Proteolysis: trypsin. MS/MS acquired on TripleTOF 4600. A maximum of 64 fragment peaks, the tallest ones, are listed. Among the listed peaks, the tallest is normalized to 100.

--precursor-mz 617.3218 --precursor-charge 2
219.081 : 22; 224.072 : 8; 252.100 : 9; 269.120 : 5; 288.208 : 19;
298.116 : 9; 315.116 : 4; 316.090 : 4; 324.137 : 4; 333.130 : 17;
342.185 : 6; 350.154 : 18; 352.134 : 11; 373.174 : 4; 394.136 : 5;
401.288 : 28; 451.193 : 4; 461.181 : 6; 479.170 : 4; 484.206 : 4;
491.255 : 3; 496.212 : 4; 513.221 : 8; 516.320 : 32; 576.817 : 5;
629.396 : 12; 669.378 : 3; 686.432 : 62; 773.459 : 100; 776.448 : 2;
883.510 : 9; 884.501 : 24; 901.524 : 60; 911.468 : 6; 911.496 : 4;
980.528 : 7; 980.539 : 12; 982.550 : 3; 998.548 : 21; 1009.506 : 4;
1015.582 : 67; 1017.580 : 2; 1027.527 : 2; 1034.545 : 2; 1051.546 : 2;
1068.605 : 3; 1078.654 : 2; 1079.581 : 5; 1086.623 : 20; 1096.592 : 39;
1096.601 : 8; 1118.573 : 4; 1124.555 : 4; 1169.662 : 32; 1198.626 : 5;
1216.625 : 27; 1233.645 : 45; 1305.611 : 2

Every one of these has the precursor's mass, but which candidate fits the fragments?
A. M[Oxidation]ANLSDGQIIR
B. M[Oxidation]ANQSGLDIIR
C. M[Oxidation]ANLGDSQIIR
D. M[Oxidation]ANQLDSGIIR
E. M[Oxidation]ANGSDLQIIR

Answer: B
For the b and y ions, the match counts are 4 for A, 9 for B, 4 for C, 6 for D and 4 for E.

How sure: high
Annotated peaks: {"b2": 219.081, "y2": 288.208, "b3-H2O": 315.116, "b3-NH3": 316.090, "b3": 333.130, "internal SGLD": 373.174, "y3": 401.288, "b4": 461.181, "y4": 516.320, "y5": 629.396, "y6": 686.432, "y7": 773.459, "y8-H2O": 883.510, "y8-NH3": 884.501, "y8": 901.524, "y9-NH3": 998.548, "y9": 1015.582, "y10-H2O": 1068.605, "parent": 1233.645}